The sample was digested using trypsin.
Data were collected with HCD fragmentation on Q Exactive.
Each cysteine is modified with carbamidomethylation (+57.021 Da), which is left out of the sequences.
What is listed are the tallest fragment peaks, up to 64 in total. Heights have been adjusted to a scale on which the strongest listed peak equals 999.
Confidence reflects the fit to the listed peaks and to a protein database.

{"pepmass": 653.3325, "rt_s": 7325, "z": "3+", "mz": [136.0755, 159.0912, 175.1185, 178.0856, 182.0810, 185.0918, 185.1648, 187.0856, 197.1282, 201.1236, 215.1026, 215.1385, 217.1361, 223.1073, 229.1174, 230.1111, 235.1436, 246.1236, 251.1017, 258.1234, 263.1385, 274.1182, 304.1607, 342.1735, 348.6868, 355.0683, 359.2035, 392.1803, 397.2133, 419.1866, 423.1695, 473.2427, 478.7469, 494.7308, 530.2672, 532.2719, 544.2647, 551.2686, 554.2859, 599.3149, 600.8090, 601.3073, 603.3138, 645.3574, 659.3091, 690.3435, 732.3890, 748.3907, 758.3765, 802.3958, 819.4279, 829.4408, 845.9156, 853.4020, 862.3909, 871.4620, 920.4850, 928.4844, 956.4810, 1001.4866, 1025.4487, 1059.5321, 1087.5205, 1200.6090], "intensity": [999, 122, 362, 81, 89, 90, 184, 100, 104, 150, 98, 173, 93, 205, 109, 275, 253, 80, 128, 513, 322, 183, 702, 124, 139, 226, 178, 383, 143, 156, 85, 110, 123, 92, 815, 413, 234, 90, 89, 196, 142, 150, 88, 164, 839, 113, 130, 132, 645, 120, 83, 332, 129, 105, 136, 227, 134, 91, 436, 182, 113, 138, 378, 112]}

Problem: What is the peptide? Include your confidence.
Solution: IDRDVPPYMLVEGNPSR - 99%

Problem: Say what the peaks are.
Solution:
136.0755 imm Y
175.1185 y1
185.0918 PS internal
197.1282 VP internal
201.1236 a2
215.1026 DV internal
229.1174 b2
342.1735 y3-NH3
348.6868 b6++
359.2035 y3
397.2133 b7++
473.2427 y4
478.7469 b8++
530.2672 y5
544.2647 b9++
599.3149 b5
600.8090 b10++
601.3073 b10++ iso1
659.3091 y6
758.3765 y7
871.4620 y8
928.4844 a8
956.4810 b8
1059.5321 a9
1087.5205 b9
1200.6090 b10

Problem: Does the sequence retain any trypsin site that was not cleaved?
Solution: After R3; 1 in total.